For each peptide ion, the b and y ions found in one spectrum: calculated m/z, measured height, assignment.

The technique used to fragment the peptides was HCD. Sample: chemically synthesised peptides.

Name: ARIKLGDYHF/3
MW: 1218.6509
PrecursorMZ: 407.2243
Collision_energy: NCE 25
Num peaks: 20
166.086 819 y1
228.146 68 b2
235.166 22 b4^2
291.708 346 b5^2
303.145 106 y2
320.219 28 b6^2
341.230 78 b3
376.174 103 y6^2
377.732 82 b7^2
440.222 30 y7^2
459.264 140 b8^2
466.208 134 y3
469.325 499 b4
496.764 29 y8^2
527.793 999 b9^2
581.235 77 y4
638.257 547 y5
751.341 116 y6
754.457 47 b7
917.520 43 b8

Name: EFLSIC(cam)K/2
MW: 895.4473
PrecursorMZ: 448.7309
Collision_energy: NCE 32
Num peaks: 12
147.113 91 y1
254.133 2 y4^2
277.118 97 b2
307.143 965 y2
310.675 33 y5^2
384.210 2 y6^2
390.202 2 b3
420.228 272 y3
477.234 2 b4
507.260 999 y4
620.344 404 y5
767.412 26 y6

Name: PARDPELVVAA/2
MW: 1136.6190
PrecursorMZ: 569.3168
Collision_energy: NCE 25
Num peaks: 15
161.092 158 y2
260.160 104 y3
325.198 4 b3
333.664 18 b6^2
359.229 14 y4
390.206 273 b7^2
439.740 999 b8^2
489.274 653 b9^2
524.793 221 b10^2
666.321 41 b6
698.408 6 y7
779.405 242 b7
878.473 671 b8
969.536 3 y9
977.541 240 b9

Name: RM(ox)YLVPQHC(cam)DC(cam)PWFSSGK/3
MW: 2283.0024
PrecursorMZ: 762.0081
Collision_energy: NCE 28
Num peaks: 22
147.113 220 y1
204.134 199 y2
291.166 244 y3
378.198 377 y4
521.269 106 b8^2
525.267 239 y5
580.291 169 b4
601.284 141 b9^2
622.247 76 y10^2
658.797 178 b10^2
679.360 999 b5
690.777 505 y11^2
738.813 319 b11^2
787.339 78 b12^2
803.332 512 y13^2
808.399 337 y7
880.379 175 b13^2
904.471 491 b7
953.913 158 b14^2
968.429 274 y8
1083.456 263 y9
1243.487 355 y10

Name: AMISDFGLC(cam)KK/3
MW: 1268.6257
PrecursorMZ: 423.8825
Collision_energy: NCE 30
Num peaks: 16
147.113 107 y1
203.085 309 b2
275.208 98 y2
303.176 14 y5^2
376.710 550 y6^2
434.223 198 y7^2
435.238 257 y3
477.739 830 y8^2
534.281 471 y9^2
548.323 126 y4
599.802 38 y10^2
605.344 639 y5
752.412 526 y6
867.439 441 y7
954.471 999 y8
1067.555 23 y9

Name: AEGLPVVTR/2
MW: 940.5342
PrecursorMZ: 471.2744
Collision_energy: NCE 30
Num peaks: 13
175.119 31 y1
201.087 192 b2
258.108 417 b3
276.167 20 y2
286.182 132 y5^2
342.724 7 y6^2
371.193 38 b4
375.235 38 y3
474.303 29 y4
571.356 999 y5
684.440 19 y6
741.462 339 y7
870.504 9 y8

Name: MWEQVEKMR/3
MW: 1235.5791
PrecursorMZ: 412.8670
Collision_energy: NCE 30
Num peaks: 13
175.119 393 y1
306.159 359 y2
318.127 137 b2
331.686 95 y5^2
395.716 218 y6^2
434.254 557 y3
447.170 22 b3
460.237 474 y7^2
553.277 791 y8^2
563.297 999 y4
662.365 921 y5
790.424 832 y6
919.467 479 y7

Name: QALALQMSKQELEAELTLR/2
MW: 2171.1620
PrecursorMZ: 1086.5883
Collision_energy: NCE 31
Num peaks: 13
175.119 999 y1
288.203 156 y2
389.251 377 y3
502.335 319 y4
631.377 306 y5
702.414 438 y6
831.457 450 y7
838.438 155 y14^2
944.541 734 y8
1073.584 452 y9
1201.642 662 y10
1329.737 132 y11
1416.769 388 y12

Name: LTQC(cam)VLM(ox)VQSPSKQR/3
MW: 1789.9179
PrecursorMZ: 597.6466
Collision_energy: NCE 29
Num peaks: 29
175.119 130 y1
215.139 294 b2
216.140 49 y3^2
303.178 35 y2
308.182 69 y5^2
343.198 121 b3
351.698 102 y6^2
415.728 47 y7^2
431.272 29 y3
465.262 184 y8^2
503.228 42 b4
538.779 265 y9^2
595.322 701 y10^2
602.297 43 b5
615.357 390 y5
644.856 435 y11^2
702.389 481 y6
715.381 39 b6
724.871 999 y12^2
744.881 35 b13^2
788.900 550 y13^2
808.910 85 b14^2
830.448 319 y7
839.424 256 y14^2
862.416 36 b7
929.516 227 y8
1076.552 97 y9
1189.636 60 y10
1288.704 29 y11

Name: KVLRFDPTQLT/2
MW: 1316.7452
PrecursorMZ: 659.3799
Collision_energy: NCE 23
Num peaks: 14
120.066 40 y1
228.171 11 b2
233.150 80 y2
361.208 21 y3
479.279 16 b8^2
497.356 8 b4
543.309 508 b9^2
559.309 183 y5
599.851 999 b10^2
759.451 227 b6
957.552 44 b8
1085.610 83 b9
1090.589 28 y9
1189.658 10 y10

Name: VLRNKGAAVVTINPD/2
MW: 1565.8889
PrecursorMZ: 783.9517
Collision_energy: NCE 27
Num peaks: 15
231.098 882 y2
345.140 358 y3
455.285 71 b9^2
504.819 84 b10^2
555.343 181 b11^2
559.272 55 y5
611.885 242 b12^2
658.341 31 y6
668.907 999 b13^2
810.494 61 b8
909.563 135 b9
1008.631 197 b10
1109.679 70 b11
1222.763 327 b12
1336.806 413 b13

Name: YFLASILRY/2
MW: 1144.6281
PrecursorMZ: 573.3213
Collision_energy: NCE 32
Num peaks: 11
182.081 99 y1
311.139 471 b2
338.182 32 y2
424.223 82 b3
451.266 69 y3
495.260 10 b4
564.350 70 y4
651.382 416 y5
722.420 693 y6
835.504 999 y7
982.572 155 y8

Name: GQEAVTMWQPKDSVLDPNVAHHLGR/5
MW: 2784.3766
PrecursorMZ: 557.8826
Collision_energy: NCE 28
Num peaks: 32
175.119 26 y1
186.087 175 b2
232.140 23 y2
241.645 20 y4^2
310.175 94 y5^2
334.186 341 y9^3
345.224 43 y3
345.693 38 y6^2
372.528 30 y10^3
386.167 57 b4
395.228 61 y7^2
410.223 14 y11^3
452.249 96 y8^2
485.235 56 b5
500.775 999 y9^2
553.297 29 y15^3
585.648 107 y16^3
614.831 170 y11^2
619.342 83 y5
628.334 32 y17^3
686.322 15 b12^2
690.361 202 y18^3
690.379 202 y6
707.881 23 y13^2
717.324 19 b7
734.041 96 y19^3
765.395 31 y14^2
767.723 149 y20^3
789.448 35 y7
800.746 20 y21^3
877.968 58 y16^2
1000.544 12 y9